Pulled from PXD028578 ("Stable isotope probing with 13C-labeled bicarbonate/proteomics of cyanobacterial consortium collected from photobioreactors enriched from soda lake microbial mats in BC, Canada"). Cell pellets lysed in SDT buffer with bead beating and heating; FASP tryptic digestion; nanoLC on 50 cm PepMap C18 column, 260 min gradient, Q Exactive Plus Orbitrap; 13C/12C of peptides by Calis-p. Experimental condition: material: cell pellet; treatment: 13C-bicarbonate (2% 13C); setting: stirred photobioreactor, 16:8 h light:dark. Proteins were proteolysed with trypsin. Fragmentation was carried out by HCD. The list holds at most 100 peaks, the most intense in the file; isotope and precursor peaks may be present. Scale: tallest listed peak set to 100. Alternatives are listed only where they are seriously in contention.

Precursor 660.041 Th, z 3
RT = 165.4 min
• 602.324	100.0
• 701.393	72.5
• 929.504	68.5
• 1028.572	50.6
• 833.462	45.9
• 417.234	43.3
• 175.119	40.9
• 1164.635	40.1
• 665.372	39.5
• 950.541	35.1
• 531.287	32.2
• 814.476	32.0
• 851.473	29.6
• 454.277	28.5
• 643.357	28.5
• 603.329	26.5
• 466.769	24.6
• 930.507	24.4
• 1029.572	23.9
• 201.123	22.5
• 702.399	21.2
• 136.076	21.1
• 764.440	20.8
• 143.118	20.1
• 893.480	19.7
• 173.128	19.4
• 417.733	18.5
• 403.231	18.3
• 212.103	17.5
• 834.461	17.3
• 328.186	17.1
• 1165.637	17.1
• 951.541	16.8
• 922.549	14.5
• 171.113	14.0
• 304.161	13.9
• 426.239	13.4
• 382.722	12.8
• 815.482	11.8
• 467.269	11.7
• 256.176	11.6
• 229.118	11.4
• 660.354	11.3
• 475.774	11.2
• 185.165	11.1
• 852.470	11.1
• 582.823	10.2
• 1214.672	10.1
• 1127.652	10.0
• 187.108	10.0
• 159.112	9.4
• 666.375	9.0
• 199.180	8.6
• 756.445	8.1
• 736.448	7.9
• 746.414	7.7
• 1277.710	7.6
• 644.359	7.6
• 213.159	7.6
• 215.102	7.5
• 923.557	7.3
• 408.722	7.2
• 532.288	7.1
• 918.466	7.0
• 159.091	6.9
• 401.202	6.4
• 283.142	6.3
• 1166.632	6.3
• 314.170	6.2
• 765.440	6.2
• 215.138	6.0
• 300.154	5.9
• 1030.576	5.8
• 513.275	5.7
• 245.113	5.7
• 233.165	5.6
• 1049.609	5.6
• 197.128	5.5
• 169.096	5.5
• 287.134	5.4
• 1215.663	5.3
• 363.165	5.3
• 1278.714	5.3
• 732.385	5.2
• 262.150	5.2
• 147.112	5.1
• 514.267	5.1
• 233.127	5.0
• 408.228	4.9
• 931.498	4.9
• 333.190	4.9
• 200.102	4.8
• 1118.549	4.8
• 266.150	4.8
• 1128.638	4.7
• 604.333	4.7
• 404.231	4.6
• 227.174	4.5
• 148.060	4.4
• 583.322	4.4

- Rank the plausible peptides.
  RVPTPNVSVVDLVAQVER [confident]

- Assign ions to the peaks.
  143.12: VA-CO internal
159.11: VS-CO internal
169.10: VS-H2O internal
171.11: VA internal
175.12: y1+
185.17: LV-CO internal
187.11: VS internal
197.13: VP internal
200.10: AQ internal
201.12: DL-CO internal
212.10: PN internal
213.16: LV internal
215.10: VD internal
229.12: DL internal
256.18: b2+
266.15: y4++
287.13: y2-NH3+
304.16: y2+
314.17: VVD internal
328.19: VDL internal
333.19: b6++
382.72: b7++
401.20: SVVD internal
403.23: y3+
404.23: y3+ isotope
417.23: b8-H2O++
417.73: b8-H2O++ isotope
426.24: b8++
454.28: b4+
466.77: b9-H2O++
467.27: b9-H2O++ isotope
475.77: b9++
513.28: y4-H2O+
531.29: y4+
532.29: y4+ isotope
582.82: b11++
583.32: b11++ isotope
602.32: y5+
603.33: y5+ isotope
604.33: y5+ 2nd isotope
665.37: b6+
666.38: b6+ isotope
701.39: y6+
702.40: y6+ isotope
736.45: a7+
764.44: b7+
765.44: b7+ isotope
814.48: y7+
815.48: y7+ isotope
833.46: b8-H2O+
834.46: b8-H2O+ isotope
851.47: b8+
852.47: b8+ isotope
922.55: a9+
923.56: a9+ isotope
929.50: y8+
930.51: y8+ isotope
950.54: b9+
951.54: b9+ isotope
1028.57: y9+
1029.57: y9+ isotope
1030.58: y9+ 2nd isotope
1049.61: b10+
1164.64: b11+
1165.64: b11+ isotope
1166.63: b11+ 2nd isotope
1214.67: y11+
1277.71: b12+
1278.71: b12+ isotope

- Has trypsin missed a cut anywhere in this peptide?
  No cut occurred after R1, so the count is 1.

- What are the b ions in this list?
  b2, b4, b6, b7, b8, b9, b10, b11 and b12.

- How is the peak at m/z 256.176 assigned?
  The signal at m/z 256.176 corresponds to b2+, namely the first 2 residues (RV), charge 1+.

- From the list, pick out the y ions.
  y1, y2, y3, y4, y5, y6, y7, y8, y9 and y11.